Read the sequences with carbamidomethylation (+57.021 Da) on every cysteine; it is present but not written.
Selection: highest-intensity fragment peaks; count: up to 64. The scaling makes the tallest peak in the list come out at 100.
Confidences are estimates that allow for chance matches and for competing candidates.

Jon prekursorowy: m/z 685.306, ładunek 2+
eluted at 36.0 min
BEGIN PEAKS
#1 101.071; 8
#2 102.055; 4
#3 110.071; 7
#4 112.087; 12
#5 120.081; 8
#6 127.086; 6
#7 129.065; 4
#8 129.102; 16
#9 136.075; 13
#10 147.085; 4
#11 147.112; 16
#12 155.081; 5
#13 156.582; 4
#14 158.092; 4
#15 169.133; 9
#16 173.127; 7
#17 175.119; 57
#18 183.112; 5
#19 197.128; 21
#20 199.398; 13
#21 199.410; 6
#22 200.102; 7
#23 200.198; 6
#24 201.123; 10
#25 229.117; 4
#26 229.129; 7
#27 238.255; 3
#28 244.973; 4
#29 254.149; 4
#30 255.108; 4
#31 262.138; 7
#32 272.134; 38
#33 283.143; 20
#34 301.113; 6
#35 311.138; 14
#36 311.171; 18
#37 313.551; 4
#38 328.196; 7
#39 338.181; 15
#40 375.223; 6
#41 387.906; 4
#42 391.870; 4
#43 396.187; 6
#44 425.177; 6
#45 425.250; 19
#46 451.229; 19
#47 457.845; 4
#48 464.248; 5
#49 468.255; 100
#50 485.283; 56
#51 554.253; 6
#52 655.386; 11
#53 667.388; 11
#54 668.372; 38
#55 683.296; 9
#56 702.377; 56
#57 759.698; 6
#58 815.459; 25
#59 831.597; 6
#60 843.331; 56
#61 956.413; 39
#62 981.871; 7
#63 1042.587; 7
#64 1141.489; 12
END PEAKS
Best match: LDGQLCESEYR, 99%
Mods: only the fixed ones
Theoretical neutral mass: 1368.5980 Da
Share of listed intensity explained: 28%
Backbone bonds with an ion: 7 of 10
Peak labels: 175.119 is y1 +R | 338.181 is y2 +Y | 554.253 is y4 +SE | 683.296 is y5 +E | 843.331 is y6 +C | 956.413 is y7 +L | 1141.489 is y9 +GQ | 229.117 is b2 +LD | 158.092 is y1-NH3 | 396.187 is b4-H2O | 201.123 is a2 | 301.113 is internal DGQ | 101.071 is imm. Q | 102.055 is imm. E | 112.087 is imm. R-NH3 | 136.075 is imm. Y

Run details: Sample organism: Schistosoma mansoni. Recorded for this sample: material: esophageal fragment of adult worm; time: adult, 45 days after mouse infection. Digested with trypsin. Tandem mass spectra were obtained on Q Exactive HF.